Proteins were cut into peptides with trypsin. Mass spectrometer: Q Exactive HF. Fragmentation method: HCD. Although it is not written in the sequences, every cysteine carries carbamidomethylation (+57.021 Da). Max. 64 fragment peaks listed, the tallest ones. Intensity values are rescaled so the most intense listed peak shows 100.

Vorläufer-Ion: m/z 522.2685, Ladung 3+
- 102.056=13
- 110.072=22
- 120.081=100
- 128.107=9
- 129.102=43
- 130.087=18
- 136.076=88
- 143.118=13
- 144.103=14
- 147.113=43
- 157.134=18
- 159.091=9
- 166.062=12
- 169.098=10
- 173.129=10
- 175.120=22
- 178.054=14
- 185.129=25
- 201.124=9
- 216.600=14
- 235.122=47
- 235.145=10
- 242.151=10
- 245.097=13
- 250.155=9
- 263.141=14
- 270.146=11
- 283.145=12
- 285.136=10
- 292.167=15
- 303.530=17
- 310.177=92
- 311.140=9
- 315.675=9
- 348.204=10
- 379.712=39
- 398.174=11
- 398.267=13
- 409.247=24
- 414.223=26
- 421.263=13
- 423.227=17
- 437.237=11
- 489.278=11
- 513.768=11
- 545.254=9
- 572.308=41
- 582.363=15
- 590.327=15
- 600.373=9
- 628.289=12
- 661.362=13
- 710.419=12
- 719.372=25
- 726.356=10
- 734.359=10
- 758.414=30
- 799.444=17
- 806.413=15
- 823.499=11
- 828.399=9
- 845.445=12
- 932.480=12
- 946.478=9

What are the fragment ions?
147.113 (y1), 310.177 (y2), 409.247 (y3), 572.308 (y4), 719.372 (y5), 806.413 (y6), 726.356 (y11²⁺), 348.204 (b3), 129.102 (y1-H2O), 130.087 (y1-NH3), 292.167 (y2-H2O), 828.399 (b7-H2O), 398.174 (int SFY), 545.254 (int PHFY), 110.072 (imm(H)), 120.081 (imm(F)), 136.076 (imm(Y))

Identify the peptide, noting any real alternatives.
IPHFYTSFYVYK
Probability: 99%